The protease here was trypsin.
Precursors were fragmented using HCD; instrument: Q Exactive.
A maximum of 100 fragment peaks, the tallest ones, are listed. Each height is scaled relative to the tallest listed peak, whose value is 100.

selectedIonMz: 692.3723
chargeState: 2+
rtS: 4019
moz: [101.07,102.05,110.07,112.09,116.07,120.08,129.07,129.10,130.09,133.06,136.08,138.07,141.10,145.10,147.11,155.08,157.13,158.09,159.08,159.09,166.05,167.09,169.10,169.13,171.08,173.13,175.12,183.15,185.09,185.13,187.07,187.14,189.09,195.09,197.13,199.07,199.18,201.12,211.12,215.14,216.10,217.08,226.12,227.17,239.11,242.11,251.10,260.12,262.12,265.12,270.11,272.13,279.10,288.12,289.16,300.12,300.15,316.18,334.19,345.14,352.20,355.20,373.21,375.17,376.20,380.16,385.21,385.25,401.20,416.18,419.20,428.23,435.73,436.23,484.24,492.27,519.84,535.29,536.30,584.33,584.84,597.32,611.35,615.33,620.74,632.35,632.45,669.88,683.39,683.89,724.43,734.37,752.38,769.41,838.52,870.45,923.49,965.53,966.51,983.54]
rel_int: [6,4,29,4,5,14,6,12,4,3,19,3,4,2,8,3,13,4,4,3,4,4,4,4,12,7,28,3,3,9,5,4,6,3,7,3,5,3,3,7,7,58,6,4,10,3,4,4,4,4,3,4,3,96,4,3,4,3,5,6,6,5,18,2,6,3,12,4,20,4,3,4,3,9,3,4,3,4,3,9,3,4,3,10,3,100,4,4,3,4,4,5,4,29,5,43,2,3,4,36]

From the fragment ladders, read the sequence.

The precursor has m/z 692.3723 and charge 2+, which gives a neutral mass of 1382.730 Da.

In the y series, reading runs from the C-terminus and begins at water plus a proton (19.018):
y1 175.12: +156.10 = R
y2 289.16: +114.04 = N
y3 436.23: +147.07 = F
y4 535.29: +99.06 = V
y5 632.35: +97.06 = P
y6 769.41: +137.06 = H
y7 870.45: +101.04 = T
y8 983.54: +113.09 = L/I
Last y -> MH+ (whole peptide): 400.20 = an unresolved gap

b ions read from the N-terminal end; the starting point is a proton (1.007):
b2 217.08: +216.07 = a gap that could be D + T, or E + S
b3 288.12: +71.04 = A
b4 401.20: +113.08 = L/I
b6 615.33: +214.13 = a gap that could be L/I + T
b7 752.38: +137.05 = H

Sequence with mass gaps: {216.07}ALLTHPVFNR. Each L may be isoleucine.

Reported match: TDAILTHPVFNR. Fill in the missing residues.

TD weighs 216.075, for the gap of 216.07.
The peptide's calculated mass is 1382.731 Da.

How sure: near certain, 99%
Fragment annotation:
175.12 y1
289.16 y2
436.23 y3
535.29 y4
632.35 y5
769.41 y6
385.21 y6^2
870.45 y7
435.73 y7^2
983.54 y8
492.27 y8^2
584.33 y10^2
217.08 b2
288.12 b3
401.20 b4
615.33 b6
752.38 b7
158.09 y1-NH3
272.13 y2-NH3
419.20 y3-NH3
965.53 y8-H2O
966.51 y8-NH3
199.07 b2-H2O
270.11 b3-H2O
597.32 b6-H2O
734.37 b7-H2O
189.09 a2
260.12 a3
373.21 a4
157.13 internal-AI-CO
159.08 internal-DA-CO
169.13 internal-PV-CO
185.13 internal-AI
187.07 internal-DA
187.14 internal-LT-CO
197.13 internal-PV
199.18 internal-IL-CO
211.12 internal-TH-CO
215.14 internal-LT
227.17 internal-IL
239.11 internal-TH
262.12 internal-FN
300.15 internal-DAI
334.19 internal-HPV
352.20 internal-LTH
110.07 immonium H
112.09 immonium R-NH3
120.08 immonium F